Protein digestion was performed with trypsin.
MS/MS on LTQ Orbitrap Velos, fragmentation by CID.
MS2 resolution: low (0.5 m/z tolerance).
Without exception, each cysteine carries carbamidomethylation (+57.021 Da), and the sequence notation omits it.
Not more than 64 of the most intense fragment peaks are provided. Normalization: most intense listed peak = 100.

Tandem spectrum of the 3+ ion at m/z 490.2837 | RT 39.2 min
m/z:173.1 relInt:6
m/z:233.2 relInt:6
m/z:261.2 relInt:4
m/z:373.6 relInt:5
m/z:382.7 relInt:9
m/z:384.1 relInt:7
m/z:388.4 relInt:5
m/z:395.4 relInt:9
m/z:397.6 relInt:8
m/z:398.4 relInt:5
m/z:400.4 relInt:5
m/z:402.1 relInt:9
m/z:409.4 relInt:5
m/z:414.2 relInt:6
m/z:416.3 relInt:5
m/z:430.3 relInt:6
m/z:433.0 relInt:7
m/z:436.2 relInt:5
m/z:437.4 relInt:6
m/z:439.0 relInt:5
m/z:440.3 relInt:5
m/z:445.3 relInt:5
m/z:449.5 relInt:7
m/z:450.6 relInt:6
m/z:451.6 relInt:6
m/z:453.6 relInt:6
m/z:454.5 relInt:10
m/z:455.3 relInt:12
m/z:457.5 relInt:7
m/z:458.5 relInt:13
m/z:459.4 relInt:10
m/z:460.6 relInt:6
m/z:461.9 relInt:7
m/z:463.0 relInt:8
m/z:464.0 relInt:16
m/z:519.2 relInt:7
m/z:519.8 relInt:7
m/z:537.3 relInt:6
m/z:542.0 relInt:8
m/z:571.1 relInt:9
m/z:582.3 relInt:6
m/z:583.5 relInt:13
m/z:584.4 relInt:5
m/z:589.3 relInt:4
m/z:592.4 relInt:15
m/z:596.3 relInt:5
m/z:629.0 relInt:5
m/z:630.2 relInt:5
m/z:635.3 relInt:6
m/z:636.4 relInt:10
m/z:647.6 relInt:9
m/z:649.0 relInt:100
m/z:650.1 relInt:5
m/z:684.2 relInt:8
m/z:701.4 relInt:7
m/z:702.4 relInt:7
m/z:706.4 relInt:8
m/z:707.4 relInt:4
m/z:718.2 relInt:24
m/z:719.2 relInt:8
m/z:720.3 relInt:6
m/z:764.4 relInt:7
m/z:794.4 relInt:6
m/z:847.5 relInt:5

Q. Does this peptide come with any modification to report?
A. Yes - a heavy SILAC label on K11 and a heavy SILAC label on K13.

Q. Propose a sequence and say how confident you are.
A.
  TALQQPEAIEK(+8.01)PK(+8.01)	0.99

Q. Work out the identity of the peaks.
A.
388.4  y3
701.4  y6
592.4  y10^2
395.4  y10^3
649.0  y11^2
173.1  b2
414.2  b4
455.3  y8-18^2
583.5  y10-18^2

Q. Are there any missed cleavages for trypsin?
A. No, none.

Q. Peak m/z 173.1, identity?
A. m/z 173.1 represents b2, namely the first 2 residues (TA), charge 1+.